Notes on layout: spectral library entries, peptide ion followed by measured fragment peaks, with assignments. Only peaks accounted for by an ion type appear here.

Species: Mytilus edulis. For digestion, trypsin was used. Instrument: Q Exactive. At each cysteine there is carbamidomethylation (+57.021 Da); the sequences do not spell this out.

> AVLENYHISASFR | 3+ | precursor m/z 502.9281
[110.071, 55] <immonium H>;[120.080, 54] <immonium F>;[136.075, 46] <immonium Y>;[143.117, 100] <a2>;[171.112, 29] <b2>;[173.128, 15] <int(IS-CO)>;[175.118, 31] <y1>;[201.123, 13] <int(IS)>;[215.138, 35] <int(LE-CO)>;[223.154, 12] <int(HI-CO)>;
[243.133, 27] <int(LE)>;[244.092, 10] <int(EN)>;[251.149, 10] <int(HI)>;[357.176, 16] <int(LEN)>;[409.218, 35] <y3>;[480.257, 15] <y4>;[547.770, 11] <y9++>;[567.286, 98] <y5>;[612.288, 18] <y10++>;[668.834, 18] <y11++>;
[680.370, 81] <y6>;[817.429, 51] <y7>;[980.493, 16] <y8>
Confidence: 0.99

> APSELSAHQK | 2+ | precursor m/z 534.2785
[84.045, 18] <immonium E-H2O>;[84.081, 29] <immonium K-NH3>;[86.097, 15] <immonium L/I>;[101.071, 22] <immonium Q>;[110.072, 41] <immonium H>;[129.102, 39] <y1-H2O>;[130.086, 15] <y1-NH3>;[141.102, 71] <a2>;[147.112, 28] <y1>;[157.097, 22] <int(PS-CO)>;
[169.097, 34] <b2>;[185.092, 20] <int(PS)>;[256.129, 11] <b3>;[257.160, 15] <y2-H2O>;[258.144, 23] <y2-NH3>;[266.124, 14] <int(HQ)>;[275.171, 15] <y2>;[314.135, 17] <int(PSE)>;[385.170, 11] <b4>;[412.231, 21] <y3>;
[483.265, 12] <y4>;[498.759, 51] <y9++>;[570.300, 36] <y5>;[683.383, 40] <y6>;[812.426, 32] <y7>;[882.439, 13] <y8-NH3>;[899.456, 100] <y8>
Confidence: 0.99

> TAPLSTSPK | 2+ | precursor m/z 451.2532
[70.065, 100] <immonium P>;[74.060, 14] <a1>;[84.081, 13] <immonium K-NH3>;[86.097, 11] <immonium L/I>;[129.102, 10] <y1-H2O>;[130.086, 4] <y1-NH3>;[145.097, 83] <a2>;[147.113, 8] <y1>;[173.092, 26] <b2>;[183.149, 54] <int(PL-CO)>;
[211.144, 19] <int(PL)>;[226.155, 8] <y2-H2O>;[244.165, 31] <y2>;[280.164, 3] <int(PLS-H2O)>;[298.176, 7] <int(PLS)>;[331.197, 13] <y3>;[356.203, 8] <y7-H2O++>;[365.210, 65] <y7++>;[432.246, 6] <y4>;[486.255, 6] <int(PLSTS)>;
[501.265, 4] <y5-H2O>;[519.276, 68] <y5>;[614.346, 2] <y6-H2O>;[632.360, 47] <y6>;[711.402, 1] <y7-H2O>;[729.413, 40] <y7>
Confidence: 0.99